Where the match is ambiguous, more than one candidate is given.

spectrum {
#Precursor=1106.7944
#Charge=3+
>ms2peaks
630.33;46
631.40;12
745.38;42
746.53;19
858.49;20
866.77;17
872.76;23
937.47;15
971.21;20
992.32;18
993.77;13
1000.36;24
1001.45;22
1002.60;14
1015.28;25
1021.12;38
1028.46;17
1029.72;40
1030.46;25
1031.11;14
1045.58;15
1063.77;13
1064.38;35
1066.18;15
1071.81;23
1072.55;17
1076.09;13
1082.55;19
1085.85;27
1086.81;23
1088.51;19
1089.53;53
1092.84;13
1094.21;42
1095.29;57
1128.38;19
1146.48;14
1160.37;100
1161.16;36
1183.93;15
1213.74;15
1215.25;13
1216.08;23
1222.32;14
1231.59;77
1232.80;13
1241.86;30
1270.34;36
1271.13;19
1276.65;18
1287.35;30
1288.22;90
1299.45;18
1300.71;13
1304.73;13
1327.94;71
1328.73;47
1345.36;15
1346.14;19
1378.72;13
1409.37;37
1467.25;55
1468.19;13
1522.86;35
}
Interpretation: [+42.0106]-SEQDYDGYMEGEEEWDREGLLDPAWEK, secure, 99%
Mods: acetylation on the N-terminus
Molecular formula: C144H200N34O55S
Cleavages seen: 11 of 26
Organism: Magallana gigas
Labelled peaks:
  630.33 y5
  631.40 y5 13C
  745.38 y6
  746.53 y6 13C
  858.49 y7
  872.76 y14²⁺
  1000.36 b8
  1021.12 y25³⁺ or y17-H2O²⁺
  1028.46 y9
  1030.46 y17²⁺
  1072.55 b17-H2O²⁺
  1160.37 y19²⁺
  1241.86 y20²⁺
  1270.34 y21²⁺
  1287.35 b21²⁺
  1299.45 b11-H2O
  1327.94 y22²⁺
  1345.36 b22²⁺
  1409.37 y23²⁺

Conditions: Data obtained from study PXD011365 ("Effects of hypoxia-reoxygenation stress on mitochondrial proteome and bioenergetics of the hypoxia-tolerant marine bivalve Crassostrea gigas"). The sample was taken from Magallana gigas. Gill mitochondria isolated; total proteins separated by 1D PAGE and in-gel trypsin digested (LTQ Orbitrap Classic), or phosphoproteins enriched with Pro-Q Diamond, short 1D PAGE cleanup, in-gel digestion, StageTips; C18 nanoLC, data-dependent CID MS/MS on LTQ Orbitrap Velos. Sample details: material: gill mitochondria; extract: phosphoprotein-enriched mitochondrial proteins. Proteins were cut into peptides with trypsin. Fragments were measured at unit resolution, so match them within 0.5 m/z.